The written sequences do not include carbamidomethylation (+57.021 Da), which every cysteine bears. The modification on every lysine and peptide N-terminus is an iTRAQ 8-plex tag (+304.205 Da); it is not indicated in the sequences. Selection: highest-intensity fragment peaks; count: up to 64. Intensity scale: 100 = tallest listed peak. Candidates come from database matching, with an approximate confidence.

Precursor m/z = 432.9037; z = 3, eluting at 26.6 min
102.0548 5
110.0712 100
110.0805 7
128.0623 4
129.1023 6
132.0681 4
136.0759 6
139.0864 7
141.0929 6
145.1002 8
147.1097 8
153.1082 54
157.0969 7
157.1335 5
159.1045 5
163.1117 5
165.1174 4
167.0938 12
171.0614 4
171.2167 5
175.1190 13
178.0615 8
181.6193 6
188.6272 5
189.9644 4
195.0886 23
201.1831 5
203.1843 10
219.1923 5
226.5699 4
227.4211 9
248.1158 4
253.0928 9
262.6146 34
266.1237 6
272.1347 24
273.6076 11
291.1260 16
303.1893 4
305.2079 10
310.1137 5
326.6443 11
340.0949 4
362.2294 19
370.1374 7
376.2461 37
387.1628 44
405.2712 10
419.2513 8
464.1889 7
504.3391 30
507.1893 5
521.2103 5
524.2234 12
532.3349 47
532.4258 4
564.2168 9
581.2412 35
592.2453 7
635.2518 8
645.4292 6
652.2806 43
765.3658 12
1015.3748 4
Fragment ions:
y1: 175.1190
y2: 272.1347
y3: 387.1628
y4: 524.2234
y4++: 262.6146
y5: 581.2412
y5++: 291.1260
y6: 652.2806
y6++: 326.6443
y7: 765.3658
b1: 376.2461
b3: 532.3349
b4: 645.4292
y3-NH3: 370.1374
y4-NH3: 507.1893
y5-NH3: 564.2168
y6-NH3: 635.2518
a2: 405.2712
a3: 504.3391
int. GV-CO: 129.1023
int. GV: 157.0969
int. GH-CO: 167.0938
int. GH: 195.0886
int. HD: 253.0928
int. AGH: 266.1237
int. GHD: 310.1137
immonium H: 110.0712
Match: AGVLAGHDN(-nh3)R
ID confidence: moderate
Precursor neutral mass: 1295.689 Da

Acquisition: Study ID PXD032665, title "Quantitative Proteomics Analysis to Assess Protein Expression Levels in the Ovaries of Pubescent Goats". Material from Capra hircus was analysed. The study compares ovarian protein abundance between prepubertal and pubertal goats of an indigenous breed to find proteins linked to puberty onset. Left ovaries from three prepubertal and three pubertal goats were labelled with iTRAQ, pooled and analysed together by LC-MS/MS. Sample details: strain: Anhui white goat; material: ovary; itraq mix: prepubertal and pubertal ovaries. Digestion of the proteins employed trypsin. Data acquired on Q Exactive HF.